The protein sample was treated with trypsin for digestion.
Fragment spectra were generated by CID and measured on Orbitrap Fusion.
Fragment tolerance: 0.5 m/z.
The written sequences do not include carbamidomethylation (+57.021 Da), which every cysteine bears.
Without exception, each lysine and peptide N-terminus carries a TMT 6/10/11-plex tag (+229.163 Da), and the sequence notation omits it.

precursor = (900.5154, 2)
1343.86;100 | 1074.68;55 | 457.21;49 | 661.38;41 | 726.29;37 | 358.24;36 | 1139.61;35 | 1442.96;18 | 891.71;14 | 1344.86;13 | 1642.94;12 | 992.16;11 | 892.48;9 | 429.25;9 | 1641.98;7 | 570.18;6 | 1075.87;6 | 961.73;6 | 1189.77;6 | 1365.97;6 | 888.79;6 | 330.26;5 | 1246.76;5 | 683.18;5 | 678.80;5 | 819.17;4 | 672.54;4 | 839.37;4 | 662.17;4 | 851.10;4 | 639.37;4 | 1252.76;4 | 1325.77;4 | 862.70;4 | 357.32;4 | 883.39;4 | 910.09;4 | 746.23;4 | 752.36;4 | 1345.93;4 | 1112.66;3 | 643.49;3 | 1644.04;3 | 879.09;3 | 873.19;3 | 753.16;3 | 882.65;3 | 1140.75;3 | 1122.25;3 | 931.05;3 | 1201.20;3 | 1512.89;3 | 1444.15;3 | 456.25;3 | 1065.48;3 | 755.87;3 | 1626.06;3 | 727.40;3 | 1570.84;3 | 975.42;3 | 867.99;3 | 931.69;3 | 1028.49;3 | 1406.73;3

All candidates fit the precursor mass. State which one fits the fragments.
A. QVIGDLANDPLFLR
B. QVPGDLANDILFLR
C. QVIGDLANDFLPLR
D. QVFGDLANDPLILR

Option B. Looking at matched b and y ions, we get 10 for A, 18 for B, 8 for C and 14 for D.

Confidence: 99%
Fragment annotation: 330.26 is a1+ | 358.24 is b1+ | 429.25 is a2+ | 457.21 is b2+ | 643.49 is y5-H2O+ | 661.38 is y5+ | 672.54 is y12++ | 726.29 is b5+ | 727.40 is b5+ isotope | 839.37 is b6+ | 882.65 is a7+ | 891.71 is precursor-H2O++ | 961.73 is y8+ | 1074.68 is y9+ | 1075.87 is y9+ isotope | 1139.61 is b9+ | 1140.75 is b9+ isotope | 1189.77 is y10+ | 1246.76 is y11+ | 1252.76 is b10+ | 1325.77 is y12-H2O+ | 1343.86 is y12+ | 1344.86 is y12+ isotope | 1365.97 is b11+ | 1442.96 is y13+ | 1444.15 is y13+ isotope | 1512.89 is b12+ | 1626.06 is b13+